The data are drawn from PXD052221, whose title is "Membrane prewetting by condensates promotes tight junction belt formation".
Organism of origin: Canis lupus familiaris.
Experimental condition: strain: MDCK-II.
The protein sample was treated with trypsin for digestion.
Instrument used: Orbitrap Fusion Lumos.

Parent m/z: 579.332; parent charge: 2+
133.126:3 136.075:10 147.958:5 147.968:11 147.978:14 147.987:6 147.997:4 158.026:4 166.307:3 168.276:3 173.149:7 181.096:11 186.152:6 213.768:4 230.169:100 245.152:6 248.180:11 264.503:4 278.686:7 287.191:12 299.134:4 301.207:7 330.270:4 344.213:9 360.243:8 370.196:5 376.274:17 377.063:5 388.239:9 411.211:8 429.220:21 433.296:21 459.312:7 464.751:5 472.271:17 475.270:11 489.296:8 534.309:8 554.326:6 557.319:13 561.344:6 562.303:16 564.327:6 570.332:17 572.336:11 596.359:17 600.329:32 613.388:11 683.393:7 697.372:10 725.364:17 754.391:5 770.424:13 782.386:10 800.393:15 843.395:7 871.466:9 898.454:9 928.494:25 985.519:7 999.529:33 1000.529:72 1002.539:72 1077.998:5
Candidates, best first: {"(tmt)-ASSSYGK(tmt)": "secure, 99%"}
Mods: a TMT 6/10/11-plex tag on the N-terminus and a TMT 6/10/11-plex tag on K7 | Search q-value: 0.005 | Peptide ends: one end was not made by the enzyme | Stretches of unproven order: none
Marked peaks:
mz,ion
136.075,Y immonium
230.169,cleaved tag
301.207,b(1)
360.243,a(2)
376.274,y(1)
388.239,b(2)
433.296,y(2)
475.270,b(3)
534.309,a(4)
562.303,b(4)
596.359,y(3)
683.393,y(4)
697.372,a(5)
725.364,b(5)
754.391,a(6)
770.424,y(5)
782.386,b(6)